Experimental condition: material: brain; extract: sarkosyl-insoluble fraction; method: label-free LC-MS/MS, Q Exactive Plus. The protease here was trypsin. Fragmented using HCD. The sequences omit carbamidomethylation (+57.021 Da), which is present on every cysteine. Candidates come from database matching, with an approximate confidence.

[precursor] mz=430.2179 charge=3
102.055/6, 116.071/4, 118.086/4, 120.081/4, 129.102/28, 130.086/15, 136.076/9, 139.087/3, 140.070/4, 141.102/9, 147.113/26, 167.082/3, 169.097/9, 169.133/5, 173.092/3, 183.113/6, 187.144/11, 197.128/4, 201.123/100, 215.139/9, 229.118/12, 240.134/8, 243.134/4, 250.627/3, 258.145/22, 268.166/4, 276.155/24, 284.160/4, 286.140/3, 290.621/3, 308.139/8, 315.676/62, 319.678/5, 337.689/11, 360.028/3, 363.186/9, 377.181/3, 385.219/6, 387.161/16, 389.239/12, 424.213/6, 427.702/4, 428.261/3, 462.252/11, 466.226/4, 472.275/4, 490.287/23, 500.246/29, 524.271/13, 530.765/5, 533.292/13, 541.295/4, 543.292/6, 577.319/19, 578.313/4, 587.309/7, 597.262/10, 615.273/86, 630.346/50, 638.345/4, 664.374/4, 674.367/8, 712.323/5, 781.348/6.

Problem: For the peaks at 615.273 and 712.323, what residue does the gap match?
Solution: The gap amounts to 97.050; the matching residue is proline (P) at residue mass 97.053.

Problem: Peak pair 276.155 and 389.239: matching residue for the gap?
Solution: The gap equals 113.084 and corresponds to leucine or isoleucine (L/I), which has a residue mass of 113.084.

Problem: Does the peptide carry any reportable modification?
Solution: No.

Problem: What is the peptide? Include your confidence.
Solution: DLRDDPSTIEK
Probability correct: 99%

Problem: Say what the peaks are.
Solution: y_1 +K (147.113) | y_2 +E (276.155) | y_3 +I (389.239) | y_4 +T (490.287) | y_5 +S (577.319) | y_6 +P (674.367) | y_6++ (337.689) | y_9++ +RDD (530.765) | y_10++ +L (587.309) | b_2 +DL (229.118) | b_3 +R (385.219) | b_4 +D (500.246) | b_4++ (250.627) | b_5 +D (615.273) | b_5++ (308.139) | b_6 +P (712.323) | y_1-H2O (129.102) | y_1-NH3 (130.086) | y_2-H2O (258.145) | y_4-H2O (472.275) | b_5-H2O (597.262) | b_7-H2O (781.348) | a_2 (201.123) | p-H2O+++ (424.213) | int. TI-CO (187.144) | int. TI-H2O (197.128) | int. TI (215.139) | int. IE (243.134) | int. PST (286.140) | int. RDD (387.161) | immonium E (102.055)

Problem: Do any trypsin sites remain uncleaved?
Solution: 1 missed: after R3.

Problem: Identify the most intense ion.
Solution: The signal at m/z 201.123 is annotated a_2: the first 2 residues (DL), charge 1+, minus CO.

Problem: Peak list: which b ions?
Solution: b2, b3, b4, b5 and b6.